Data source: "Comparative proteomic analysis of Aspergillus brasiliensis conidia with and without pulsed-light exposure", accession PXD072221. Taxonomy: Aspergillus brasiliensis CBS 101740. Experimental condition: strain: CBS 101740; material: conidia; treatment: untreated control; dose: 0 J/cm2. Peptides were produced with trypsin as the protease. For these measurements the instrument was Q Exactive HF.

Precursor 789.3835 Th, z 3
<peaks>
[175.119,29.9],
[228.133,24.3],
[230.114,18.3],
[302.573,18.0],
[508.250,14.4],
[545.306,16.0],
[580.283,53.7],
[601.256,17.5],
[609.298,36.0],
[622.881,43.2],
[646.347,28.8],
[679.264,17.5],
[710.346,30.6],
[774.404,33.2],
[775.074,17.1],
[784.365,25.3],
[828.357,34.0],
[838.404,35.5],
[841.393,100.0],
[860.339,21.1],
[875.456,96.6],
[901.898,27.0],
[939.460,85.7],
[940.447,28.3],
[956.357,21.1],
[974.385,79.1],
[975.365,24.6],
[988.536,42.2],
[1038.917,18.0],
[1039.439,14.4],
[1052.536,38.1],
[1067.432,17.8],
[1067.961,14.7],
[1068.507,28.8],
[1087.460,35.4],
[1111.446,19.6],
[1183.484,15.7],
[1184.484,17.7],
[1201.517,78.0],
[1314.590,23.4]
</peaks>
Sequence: ESLHDDYNLNIITQTTSM(ox)VR
Probability: 0.99
Mods: oxidation on M18; Elemental formula: C99H160N28O37S; Bond coverage: 11 of 19; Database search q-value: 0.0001; Protein's organism: Aspergillus brasiliensis; Observed mass: 2365.129 Da; Residues the ladder does not order: E1-Y7, S17-V19
Annotation:
y1	175.119
internal NL	228.133
internal TQ	230.114
y4	508.250
b10++	601.256
y5	609.298
y6-CH4SO	646.347
b6-H2O	679.264
y6	710.346
y7-CH4SO	774.404
y7	838.404
b7	860.339
y8-CH4SO	875.456
y8	939.460
b8-H2O	956.357
b8	974.385
y9-CH4SO	988.536
y9	1052.536
b9	1087.460
b10-H2O	1183.484
b10-NH3	1184.484
b10	1201.517
b11	1314.590